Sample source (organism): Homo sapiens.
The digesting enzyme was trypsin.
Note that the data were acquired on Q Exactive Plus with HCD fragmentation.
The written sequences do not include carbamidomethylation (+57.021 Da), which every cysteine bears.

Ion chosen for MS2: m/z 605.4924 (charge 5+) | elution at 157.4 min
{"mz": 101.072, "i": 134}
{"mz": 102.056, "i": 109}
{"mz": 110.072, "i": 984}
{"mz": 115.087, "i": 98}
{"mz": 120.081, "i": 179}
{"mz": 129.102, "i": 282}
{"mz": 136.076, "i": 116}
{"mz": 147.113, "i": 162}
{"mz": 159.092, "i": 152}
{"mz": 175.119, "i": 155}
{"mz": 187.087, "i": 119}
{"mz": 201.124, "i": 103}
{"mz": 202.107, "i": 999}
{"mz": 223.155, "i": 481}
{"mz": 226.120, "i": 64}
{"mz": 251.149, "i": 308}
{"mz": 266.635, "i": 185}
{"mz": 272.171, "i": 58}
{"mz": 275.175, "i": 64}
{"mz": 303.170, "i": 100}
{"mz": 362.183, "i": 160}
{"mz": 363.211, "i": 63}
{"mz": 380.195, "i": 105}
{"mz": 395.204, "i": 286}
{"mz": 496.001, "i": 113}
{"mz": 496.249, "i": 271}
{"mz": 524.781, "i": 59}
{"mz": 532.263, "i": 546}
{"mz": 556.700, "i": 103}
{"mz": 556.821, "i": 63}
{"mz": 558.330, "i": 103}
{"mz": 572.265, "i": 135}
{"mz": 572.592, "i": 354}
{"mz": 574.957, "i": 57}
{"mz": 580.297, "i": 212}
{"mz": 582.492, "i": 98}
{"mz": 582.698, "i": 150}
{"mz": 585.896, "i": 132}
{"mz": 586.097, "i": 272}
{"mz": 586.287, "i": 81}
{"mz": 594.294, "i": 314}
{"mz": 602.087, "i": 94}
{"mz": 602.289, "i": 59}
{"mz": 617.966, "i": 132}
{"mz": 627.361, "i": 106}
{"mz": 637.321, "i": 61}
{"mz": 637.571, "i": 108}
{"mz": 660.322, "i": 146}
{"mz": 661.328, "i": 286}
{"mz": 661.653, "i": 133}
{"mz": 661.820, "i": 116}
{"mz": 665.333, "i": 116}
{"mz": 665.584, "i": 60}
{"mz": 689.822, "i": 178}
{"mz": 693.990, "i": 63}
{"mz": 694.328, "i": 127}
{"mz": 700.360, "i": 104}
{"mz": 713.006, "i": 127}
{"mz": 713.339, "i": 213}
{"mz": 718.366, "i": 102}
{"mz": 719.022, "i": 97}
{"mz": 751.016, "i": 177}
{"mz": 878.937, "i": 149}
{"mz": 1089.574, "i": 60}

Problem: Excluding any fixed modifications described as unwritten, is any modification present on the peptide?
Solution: Yes, the peptide bears phosphorylation on S11.

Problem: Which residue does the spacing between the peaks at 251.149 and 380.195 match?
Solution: It works out to 129.046, which fits glutamate (E) (residue mass 129.043).

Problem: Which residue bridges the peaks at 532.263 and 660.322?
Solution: The peaks are 128.059 apart, matching glutamine (Q) with residue mass 128.059.

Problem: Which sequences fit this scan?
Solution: {"HIEPELAGRDS[+79.9663]PIRAEMPGNLQHYGR": 0.99}

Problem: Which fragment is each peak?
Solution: y1 = 175.119, y3 = 395.204, y4 = 532.263, y4 2+ = 266.635, y5 = 660.322, y15 3+ = 580.297, b2 = 251.149, b3 = 380.195, b15 3+ = 574.957, b16 3+ = 617.966, b17 3+ = 661.653, b18 3+ = 693.990, b19 3+ = 713.006, b20 3+ = 751.016, b3-H2O = 362.183, b11-H3PO4 2+ = 594.294, a2 = 223.155, prec-H3PO4 5+ = 585.896, prec-NH3 5+ = 602.087, imm Q = 101.072, imm E = 102.056, imm H = 110.072, imm Y = 136.076, prec-H3PO4 5+ isotope = 586.097, prec-NH3 5+ isotope = 602.289, b18 3+ isotope = 694.328, b19 3+ isotope = 713.339

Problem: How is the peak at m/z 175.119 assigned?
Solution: Ion: y1. m/z: 175.119. Corresponds to the last residue (R), charge 1+.